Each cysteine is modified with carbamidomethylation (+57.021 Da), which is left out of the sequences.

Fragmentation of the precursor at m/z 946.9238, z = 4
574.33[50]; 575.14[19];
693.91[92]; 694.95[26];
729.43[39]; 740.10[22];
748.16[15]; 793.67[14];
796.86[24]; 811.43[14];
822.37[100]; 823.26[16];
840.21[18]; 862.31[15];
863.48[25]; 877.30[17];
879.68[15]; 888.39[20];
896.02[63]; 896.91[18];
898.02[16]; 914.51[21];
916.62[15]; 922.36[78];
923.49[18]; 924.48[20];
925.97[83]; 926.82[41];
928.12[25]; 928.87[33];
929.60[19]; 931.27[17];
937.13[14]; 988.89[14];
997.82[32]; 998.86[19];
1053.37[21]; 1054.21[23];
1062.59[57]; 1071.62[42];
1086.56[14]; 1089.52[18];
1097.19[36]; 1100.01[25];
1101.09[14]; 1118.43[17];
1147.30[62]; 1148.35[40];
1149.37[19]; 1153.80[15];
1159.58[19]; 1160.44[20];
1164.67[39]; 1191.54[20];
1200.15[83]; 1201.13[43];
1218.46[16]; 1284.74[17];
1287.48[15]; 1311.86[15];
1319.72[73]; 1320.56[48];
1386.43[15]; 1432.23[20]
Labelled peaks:
693.91: y13 2+
729.43: y14 2+
796.86: b15 2+
822.37: y16 2+
896.02: y17 2+
922.36: y8
923.49: y8 M+1
997.82: b19 2+
1053.37: y20 2+
1062.59: b20-H2O 2+
1071.62: b20 2+
1097.19: y21 2+
1100.01: b21 2+
1147.30: y10
1148.35: y10 M+1
1153.80: y22 2+
1164.67: b22 2+
1200.15: b23 2+
1218.46: y11
1319.72: b26 2+
1432.23: b28 2+
Potential peptides:
- DASSYLMMEHVSGALSDLSFGEAPAAPQPSMSSEER (confidence 0.90)
Mods: none | Monoisotopic mass: 3783.6702 Da | Matched intensity: 50% | Bonds covered: 11 of 35 | Stretches of unproven order: D1-A14, D17-S19, P24-A25, P27-Q28, P29-R36

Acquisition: Digestion enzyme: trypsin. The peptide ions were fragmented by CID. Expect fragment mass errors of up to 0.5 m/z.